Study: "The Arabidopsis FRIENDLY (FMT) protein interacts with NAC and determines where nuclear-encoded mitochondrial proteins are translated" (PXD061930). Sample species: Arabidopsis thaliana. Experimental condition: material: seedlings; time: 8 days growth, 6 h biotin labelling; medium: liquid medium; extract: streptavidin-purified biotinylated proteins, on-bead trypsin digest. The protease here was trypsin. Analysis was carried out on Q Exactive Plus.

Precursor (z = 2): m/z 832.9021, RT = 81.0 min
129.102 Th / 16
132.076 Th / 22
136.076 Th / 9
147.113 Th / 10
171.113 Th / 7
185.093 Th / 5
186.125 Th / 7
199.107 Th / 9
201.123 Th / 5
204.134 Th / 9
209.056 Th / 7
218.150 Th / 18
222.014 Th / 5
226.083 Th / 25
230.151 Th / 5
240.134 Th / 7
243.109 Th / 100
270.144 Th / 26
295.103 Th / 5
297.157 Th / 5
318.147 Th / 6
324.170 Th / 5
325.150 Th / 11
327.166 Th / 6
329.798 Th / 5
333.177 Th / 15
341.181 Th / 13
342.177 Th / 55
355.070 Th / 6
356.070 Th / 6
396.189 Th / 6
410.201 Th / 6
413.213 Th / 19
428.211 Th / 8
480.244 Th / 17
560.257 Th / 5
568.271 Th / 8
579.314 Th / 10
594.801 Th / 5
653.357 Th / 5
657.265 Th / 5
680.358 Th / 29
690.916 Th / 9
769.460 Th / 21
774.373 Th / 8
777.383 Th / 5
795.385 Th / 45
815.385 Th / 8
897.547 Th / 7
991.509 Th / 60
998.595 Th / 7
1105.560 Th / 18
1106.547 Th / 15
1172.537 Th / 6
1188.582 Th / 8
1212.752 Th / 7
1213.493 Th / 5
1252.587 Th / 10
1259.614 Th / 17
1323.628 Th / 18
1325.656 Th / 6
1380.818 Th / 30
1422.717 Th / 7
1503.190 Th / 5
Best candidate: NQVAM(+15.99)NPVN(+0.98)TVFDAK
Probability: 99%
Calculated monoisotopic mass: 1663.7876 Da | Error: +1.2 ppm | Cleavages seen: 12 of 14 | Precursor neutral mass: 1663.790 Da | Order not fixed by the main ion series: N1-Q2, P7-V8
Annotation: 147.113 = y1, 218.150 = y2, 333.177 = y3, 480.244 = y4, 579.314 = y5, 680.358 = y6, 795.385 = y7, 991.509 = y9, 1105.560 = y10, 1252.587 = y11, 1323.628 = y12, 243.109 = b2, 342.177 = b3, 413.213 = b4, 129.102 = y1-H2O, 201.123 = y2-NH3, 777.383 = y7-H2O, 1188.582 = y11-CH4SO, 226.083 = b2-NH3, 324.170 = b3-H2O, 325.150 = b3-NH3, 396.189 = b4-NH3, 657.265 = b6-NH3, 171.113 = internal-VA, 318.147 = internal-VAM(+15.99)